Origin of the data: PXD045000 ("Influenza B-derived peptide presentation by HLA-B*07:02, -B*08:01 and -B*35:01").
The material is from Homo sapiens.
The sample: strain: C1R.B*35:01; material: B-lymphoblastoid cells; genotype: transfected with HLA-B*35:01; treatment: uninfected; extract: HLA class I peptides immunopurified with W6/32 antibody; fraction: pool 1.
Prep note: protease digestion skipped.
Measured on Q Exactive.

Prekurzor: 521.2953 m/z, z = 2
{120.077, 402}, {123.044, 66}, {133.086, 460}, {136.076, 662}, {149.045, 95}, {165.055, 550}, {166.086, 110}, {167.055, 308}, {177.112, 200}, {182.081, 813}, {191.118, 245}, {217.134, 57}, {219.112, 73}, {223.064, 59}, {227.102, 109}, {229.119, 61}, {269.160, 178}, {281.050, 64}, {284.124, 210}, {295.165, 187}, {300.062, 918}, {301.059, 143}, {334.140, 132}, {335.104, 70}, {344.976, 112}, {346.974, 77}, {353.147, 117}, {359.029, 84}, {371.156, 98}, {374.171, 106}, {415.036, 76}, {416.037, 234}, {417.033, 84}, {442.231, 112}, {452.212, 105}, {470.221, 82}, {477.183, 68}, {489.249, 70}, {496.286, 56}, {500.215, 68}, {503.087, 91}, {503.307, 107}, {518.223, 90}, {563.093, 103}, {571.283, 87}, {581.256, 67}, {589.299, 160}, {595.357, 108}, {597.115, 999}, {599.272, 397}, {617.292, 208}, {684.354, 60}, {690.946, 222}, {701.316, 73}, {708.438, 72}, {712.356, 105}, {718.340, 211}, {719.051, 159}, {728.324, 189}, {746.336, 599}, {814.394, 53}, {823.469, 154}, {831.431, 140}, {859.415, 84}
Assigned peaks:
191.118: a2
219.112: b2
269.160: y2
334.140: b3
496.286: y4
595.357: y5
708.438: y6
823.469: y7
Matches: {"AFDLVNIHL": "90%"}
Elemental formula: C49H76N12O13
Theoretical neutral mass: 1040.5655 Da
Mass error: +10.1 ppm
Explained intensity: 8%
Bond coverage: 5 of 8
Protein match: Inositol polyphosphate-5-phosphatase A (INPP5A, Q14642)
Protein positions: 177-185
Neutral mass: 1040.576 Da
Residues whose order the peaks leave open: A1-F2, N6-I7, H8-L9